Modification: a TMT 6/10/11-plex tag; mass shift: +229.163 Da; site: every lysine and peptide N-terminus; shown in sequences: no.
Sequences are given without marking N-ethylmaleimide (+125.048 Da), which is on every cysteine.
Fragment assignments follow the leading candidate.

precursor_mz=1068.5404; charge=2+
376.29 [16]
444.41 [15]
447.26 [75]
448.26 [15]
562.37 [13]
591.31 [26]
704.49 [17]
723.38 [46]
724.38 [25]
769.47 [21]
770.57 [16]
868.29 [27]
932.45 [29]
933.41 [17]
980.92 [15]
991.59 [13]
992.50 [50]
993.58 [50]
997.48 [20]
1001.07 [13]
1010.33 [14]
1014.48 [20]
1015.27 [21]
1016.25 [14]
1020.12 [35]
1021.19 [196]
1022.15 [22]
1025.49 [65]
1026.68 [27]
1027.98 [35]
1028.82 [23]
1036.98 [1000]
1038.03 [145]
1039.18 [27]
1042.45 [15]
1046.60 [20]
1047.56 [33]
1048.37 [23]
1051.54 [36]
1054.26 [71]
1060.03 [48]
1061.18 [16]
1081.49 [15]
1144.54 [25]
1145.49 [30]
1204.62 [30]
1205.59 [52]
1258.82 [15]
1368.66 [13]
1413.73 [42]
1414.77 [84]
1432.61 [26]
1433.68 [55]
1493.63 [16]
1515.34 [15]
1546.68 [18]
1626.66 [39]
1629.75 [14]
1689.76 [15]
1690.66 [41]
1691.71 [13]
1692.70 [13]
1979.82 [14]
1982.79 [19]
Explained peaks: 376.29 y(1) +K; 447.26 y(2) +A; 992.50 y(7); 1204.62 y(9) +PD; 1432.61 y(10) +C; 591.31 b(3) +DVM[+15.9949]; 932.45 b(5) +IC; 1144.54 b(7) +PD; 1689.76 b(12); 1414.77 y(10)-H2O; 448.26 y(2) iso1; 933.41 b(5) iso1
Call: DVM[+15.9949]ICPDTSLEDAK (fairly confident)
Modifications: oxidation on M3 | Calculated mass: 2135.0532 Da | Precursor mass error: +6.1 ppm | Share of listed intensity explained: 13% | Cleavages seen: 6 of 13 | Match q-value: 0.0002 | Protein: Parkinson disease protein 7 homolog (Park7, Q99LX0) | Measured neutral mass: 2135.066 Da

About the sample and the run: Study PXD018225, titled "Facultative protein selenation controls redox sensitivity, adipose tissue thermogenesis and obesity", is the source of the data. This sample is of Mus musculus origin. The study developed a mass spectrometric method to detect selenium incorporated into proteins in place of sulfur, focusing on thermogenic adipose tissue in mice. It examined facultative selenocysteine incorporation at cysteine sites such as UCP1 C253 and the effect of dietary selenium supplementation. The protease used was trypsin. MS instrument: LTQ Orbitrap Velos | fragmentation: CID. Low-resolution MS/MS; allow 0.5 m/z on fragment masses.